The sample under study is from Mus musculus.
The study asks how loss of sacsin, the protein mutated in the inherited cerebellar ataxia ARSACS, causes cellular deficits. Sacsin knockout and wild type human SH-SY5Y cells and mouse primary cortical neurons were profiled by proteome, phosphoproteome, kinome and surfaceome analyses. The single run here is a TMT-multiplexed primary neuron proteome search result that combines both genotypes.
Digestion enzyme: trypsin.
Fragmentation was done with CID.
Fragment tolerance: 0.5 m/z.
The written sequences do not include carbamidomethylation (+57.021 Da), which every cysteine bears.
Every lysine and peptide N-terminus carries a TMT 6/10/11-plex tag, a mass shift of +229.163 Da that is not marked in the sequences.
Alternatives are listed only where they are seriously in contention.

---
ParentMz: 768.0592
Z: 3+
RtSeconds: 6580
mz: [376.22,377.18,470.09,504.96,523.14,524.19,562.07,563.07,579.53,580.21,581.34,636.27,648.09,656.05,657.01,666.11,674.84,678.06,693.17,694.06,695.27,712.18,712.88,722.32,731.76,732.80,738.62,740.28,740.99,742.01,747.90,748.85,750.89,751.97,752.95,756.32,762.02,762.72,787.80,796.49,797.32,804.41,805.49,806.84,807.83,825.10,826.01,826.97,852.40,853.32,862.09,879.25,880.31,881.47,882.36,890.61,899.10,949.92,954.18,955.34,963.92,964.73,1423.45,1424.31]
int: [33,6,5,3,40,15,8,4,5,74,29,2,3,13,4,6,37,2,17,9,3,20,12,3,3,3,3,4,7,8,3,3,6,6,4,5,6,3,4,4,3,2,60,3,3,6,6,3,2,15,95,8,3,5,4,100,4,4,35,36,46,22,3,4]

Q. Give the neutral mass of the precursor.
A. Mass (neutral) 2301.156 Da, computed as (m/z − 1.00728) × 3.

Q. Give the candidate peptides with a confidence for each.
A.
* GLYDFEPENEGELGFK (confidence 0.99)

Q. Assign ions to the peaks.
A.
y1	376.22
y2	523.14
y3	580.21
y4	693.17
y6	879.25
y10^2+	674.84
b4	678.06
b5	825.10
b6	954.18
b10	1423.45
b10^2+	712.18
b12^2+	805.49
b13^2+	862.09
b14^2+	890.61
b15^2+	963.92
b13-H2O^2+ or b13-NH3^2+	853.32
y1 iso1	377.18
y2 iso1	524.19
y3 iso1	581.34
y4 iso1	694.06
y6 iso1	880.31

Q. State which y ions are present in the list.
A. y1, y2, y3, y4, y6 and y10.

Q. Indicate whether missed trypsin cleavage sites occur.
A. Zero missed sites.

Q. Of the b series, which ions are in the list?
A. b4, b5, b6, b10, b12, b13, b14 and b15.

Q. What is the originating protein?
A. Endophilin-A3 (Sh3gl3, Q62421), residues 292 to 307.